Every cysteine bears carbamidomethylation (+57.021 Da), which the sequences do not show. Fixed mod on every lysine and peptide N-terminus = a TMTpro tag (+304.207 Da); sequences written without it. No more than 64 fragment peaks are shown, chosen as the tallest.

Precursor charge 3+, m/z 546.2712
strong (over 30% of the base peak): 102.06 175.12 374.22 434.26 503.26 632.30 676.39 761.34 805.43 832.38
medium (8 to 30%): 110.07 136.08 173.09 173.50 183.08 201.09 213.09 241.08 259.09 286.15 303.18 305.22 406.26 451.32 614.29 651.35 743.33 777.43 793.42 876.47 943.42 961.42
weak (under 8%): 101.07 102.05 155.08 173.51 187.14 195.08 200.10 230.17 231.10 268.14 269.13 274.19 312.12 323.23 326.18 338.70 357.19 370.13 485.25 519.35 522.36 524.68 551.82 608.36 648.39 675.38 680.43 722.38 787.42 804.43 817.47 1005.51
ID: Q(deam)LEEAEEEAQR - high
Chemical formula: C61[13C]7H110N16[15N]2O28 | Share of listed intensity explained: 79% | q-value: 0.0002 | Source protein: Myosin-9 (Myh9, Q8VDD5) | Residues: 1878-1888 | Protein's organism: Mus musculus
Ion assignments: {"101.07": "imm(Q)", "102.06": "imm(E)", "173.09": "int EA-CO", "175.12": "y(1)", "183.08": "int EA-H2O", "200.10": "int AQ", "201.09": "int EA", "231.10": "int EE-CO", "241.08": "int EE-H2O", "259.09": "int EE", "286.15": "y(2)-NH3", "303.18": "y(2)", "305.22": "intact tag", "357.19": "y(3)-NH3", "374.22": "y(3)", "406.26": "a(1)", "434.26": "b(1)", "485.25": "y(4)-H2O", "503.26": "y(4)", "519.35": "a(2)", "614.29": "y(5)-H2O", "632.30": "y(5)", "648.39": "a(3)", "676.39": "b(3)", "743.33": "y(6)-H2O", "761.34": "y(6)", "777.43": "a(4)", "787.42": "b(4)-H2O", "805.43": "b(4)", "832.38": "y(7)", "876.47": "b(5)", "943.42": "y(8)-H2O", "961.42": "y(8)", "1005.51": "b(6)"}

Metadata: Sample origin: Mus musculus. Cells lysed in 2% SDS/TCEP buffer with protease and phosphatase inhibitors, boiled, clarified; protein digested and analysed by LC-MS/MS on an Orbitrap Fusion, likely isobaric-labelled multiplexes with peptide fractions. Proteins were digested with trypsin. Tandem mass spectra were obtained on Orbitrap Fusion by means of HCD fragmentation.